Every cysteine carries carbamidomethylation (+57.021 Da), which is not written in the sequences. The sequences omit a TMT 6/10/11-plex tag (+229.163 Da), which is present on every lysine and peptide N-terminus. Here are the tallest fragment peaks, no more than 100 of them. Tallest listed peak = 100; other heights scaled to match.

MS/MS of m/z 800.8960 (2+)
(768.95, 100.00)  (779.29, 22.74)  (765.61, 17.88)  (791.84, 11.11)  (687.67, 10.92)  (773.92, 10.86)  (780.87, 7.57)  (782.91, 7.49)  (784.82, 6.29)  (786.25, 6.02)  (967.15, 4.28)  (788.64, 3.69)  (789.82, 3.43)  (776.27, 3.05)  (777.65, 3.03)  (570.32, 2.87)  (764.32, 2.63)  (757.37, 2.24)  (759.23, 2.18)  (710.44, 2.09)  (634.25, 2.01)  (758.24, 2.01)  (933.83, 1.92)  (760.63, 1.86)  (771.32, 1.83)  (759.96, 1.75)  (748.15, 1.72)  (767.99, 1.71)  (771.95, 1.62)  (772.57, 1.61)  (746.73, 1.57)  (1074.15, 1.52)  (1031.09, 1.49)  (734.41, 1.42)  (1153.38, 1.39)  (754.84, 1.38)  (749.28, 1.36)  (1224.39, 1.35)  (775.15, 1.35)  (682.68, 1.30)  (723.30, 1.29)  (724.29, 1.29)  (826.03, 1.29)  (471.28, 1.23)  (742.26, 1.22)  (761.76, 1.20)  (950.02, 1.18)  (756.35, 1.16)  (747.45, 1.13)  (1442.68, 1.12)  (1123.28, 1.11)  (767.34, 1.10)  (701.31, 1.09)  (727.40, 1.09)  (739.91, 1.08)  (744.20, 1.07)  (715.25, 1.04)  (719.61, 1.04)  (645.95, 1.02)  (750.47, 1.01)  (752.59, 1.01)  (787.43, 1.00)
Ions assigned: 634.25 -> b4 | 791.84 -> parent-H2O^2+
Candidate sequences: {"M[Oxidation]ASVPVYCLCR": 0.90}
Elemental formula: C65[13C]4H114N17[15N]O19S3 | Calculated mass: 1599.7774 Da | Error: +0.0 ppm | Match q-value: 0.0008 | Measured neutral mass: 1599.777 Da | Order not shown by the fragments: M1-V4, P5-R11

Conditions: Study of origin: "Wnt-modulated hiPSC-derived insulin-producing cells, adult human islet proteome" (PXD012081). Origin (species): Homo sapiens. Sample details: run type: fraction series; material: hiPSC-derived pancreatic endocrine cells and adult pancreatic islets (mixed in TMT pool); extract: basic pH reversed-phase peptide fraction. The protease used was trypsin. Fragmentation: CID; instrument: Orbitrap Fusion. Expect fragment mass errors of up to 0.5 m/z.